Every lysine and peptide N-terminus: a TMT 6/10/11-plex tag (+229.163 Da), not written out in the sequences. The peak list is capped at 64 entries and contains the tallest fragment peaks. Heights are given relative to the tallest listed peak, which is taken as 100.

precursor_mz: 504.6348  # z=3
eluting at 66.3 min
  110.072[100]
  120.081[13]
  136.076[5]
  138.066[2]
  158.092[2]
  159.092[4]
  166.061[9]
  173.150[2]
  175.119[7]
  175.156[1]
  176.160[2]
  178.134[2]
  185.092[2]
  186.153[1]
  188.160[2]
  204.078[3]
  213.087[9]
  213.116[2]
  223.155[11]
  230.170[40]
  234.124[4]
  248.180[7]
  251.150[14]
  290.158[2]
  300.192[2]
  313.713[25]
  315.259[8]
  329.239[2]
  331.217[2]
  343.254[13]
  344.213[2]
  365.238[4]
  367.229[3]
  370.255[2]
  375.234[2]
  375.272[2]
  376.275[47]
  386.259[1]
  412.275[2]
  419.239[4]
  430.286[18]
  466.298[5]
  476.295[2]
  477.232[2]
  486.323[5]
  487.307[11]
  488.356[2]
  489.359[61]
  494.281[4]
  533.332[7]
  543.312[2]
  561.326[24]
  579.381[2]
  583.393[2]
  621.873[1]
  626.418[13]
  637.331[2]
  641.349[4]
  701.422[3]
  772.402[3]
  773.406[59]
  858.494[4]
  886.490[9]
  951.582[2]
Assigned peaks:
  110.072 imm. H
  185.092 int. PD-28
  213.087 int. PD
  223.155 int. IH-28
  230.170 cleaved tag
  251.150 int. IH
  313.713 y(3)^2
  315.259 a(1)
  343.254 b(1)
  370.255 y(4)^2
  376.275 y(1)
  412.275 b(2)-18
  430.286 b(2)
  476.295 y(6)^2
  489.359 y(2)
  533.332 a(3)
  543.312 b(3)-18
  561.326 b(3)
  626.418 y(3)
  773.406 b(5)
  858.494 a(6)
  886.490 b(6)
  951.582 y(6)
Interpretation: ISMPDIHLK, 0.99
Modified residues: only the fixed ones
Chemical formula: C63[13C]8H120N14[15N]2O17S
Monoisotopic mass: 1510.8947 Da
Share of listed intensity explained: 77%
Protein: AHNAK nucleoprotein (AHNAK, A0A3Q2HJF2)
Protein's organism: Equus caballus
Neutral mass: 1510.883 Da
Order taken from the database: P4-D5

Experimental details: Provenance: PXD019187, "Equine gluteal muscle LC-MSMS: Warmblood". Sample origin: Equus caballus. Conditions of this sample: strain: Warmblood; material: gluteus medius muscle; mixed groups: myofibrillar myopathy and control horses in one TMT10 set; extract: RIPA buffer protein extract, tryptic peptides. Digestion was done with trypsin. Instrument used: Q Exactive HF.